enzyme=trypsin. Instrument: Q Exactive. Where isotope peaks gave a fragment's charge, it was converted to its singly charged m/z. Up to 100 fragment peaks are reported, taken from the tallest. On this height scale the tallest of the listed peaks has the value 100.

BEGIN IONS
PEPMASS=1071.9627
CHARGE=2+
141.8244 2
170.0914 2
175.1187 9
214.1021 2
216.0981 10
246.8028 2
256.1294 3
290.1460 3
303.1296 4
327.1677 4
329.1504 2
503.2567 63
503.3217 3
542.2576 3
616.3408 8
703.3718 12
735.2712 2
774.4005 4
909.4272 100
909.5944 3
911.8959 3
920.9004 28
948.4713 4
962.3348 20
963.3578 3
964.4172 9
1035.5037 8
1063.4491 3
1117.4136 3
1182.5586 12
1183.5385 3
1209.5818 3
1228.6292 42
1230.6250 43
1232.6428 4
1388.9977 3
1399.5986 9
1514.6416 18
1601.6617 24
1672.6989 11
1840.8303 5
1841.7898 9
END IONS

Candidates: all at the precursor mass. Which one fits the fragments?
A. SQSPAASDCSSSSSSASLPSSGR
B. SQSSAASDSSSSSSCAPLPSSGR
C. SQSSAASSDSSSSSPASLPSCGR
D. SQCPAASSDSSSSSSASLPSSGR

Answer A: SQSPAASDCSSSSSSASLPSSGR. The b and y ion matches total 17 for A, 8 for B, 6 for C and 10 for D.

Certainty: near certain, 99%
Identified fragments:
- 175.12: y1
- 503.26: y5
- 616.34: y6
- 703.37: y7
- 774.40: y8
- 948.47: y10
- 1035.50: y11
- 1209.58: y13
- 1399.60: y15
- 1514.64: y16
- 1601.66: y17
- 1672.70: y18
- 920.90: y20^2+
- 964.42: y21^2+
- 216.10: b2
- 303.13: b3
- 542.26: b6
- 911.90: y20-H2O^2+
- 1063.45: precursor-NH3^2+
- 256.13: int SPA
- 327.17: int SPAA